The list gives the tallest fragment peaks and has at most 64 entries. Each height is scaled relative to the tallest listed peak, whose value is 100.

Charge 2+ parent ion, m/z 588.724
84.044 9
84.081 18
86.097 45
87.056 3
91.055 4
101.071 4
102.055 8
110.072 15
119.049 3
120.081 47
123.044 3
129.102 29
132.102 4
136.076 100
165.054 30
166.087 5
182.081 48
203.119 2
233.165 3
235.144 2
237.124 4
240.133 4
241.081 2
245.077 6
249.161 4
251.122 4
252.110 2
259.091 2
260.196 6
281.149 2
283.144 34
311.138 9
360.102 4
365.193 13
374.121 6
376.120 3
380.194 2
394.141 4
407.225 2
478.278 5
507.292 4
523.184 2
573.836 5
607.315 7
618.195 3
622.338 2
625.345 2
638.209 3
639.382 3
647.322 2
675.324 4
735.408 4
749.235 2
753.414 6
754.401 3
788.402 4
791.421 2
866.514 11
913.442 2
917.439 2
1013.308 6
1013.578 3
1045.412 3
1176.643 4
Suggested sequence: FMDEDEEVY 0.99
Theoretical neutral mass: 1175.4329 Da | Share of listed intensity explained: 40% | Bonds covered: 5 of 8 | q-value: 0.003 | Protein: Microfibrillar-associated protein 1 (MFAP1, P55081) | Species: Homo sapiens | Measured neutral mass: 1175.433 Da | Residues the ladder does not order: F1-D3
What each peak is: 136.076 = imm. Y, 182.081 = y1, 120.081 = imm. F, 84.044 = imm. E-H2O, 102.055 = imm. E, 374.121 = internal-EDE, 360.102 = internal-DED, 394.141 = b3, 251.122 = a2, 638.209 = b5, 749.235 = b6-H2O, 523.184 = b4, 281.149 = y2
Likely interfering peptide: YFLNHIEKI, 2+, precursor 588.83. Ions: 132.102 = y1, 260.196 = y2, 311.138 = b2, 639.382 = y5, 675.324 = b5, 788.402 = b6, 1013.578 = y8

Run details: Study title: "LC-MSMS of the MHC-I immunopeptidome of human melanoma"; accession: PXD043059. The analysed material came from Homo sapiens. Sample details: extract: MHC class I immunoprecipitated peptides. The peptides went into the measurement without being digested by a protease. The peptides were measured on orbitrap.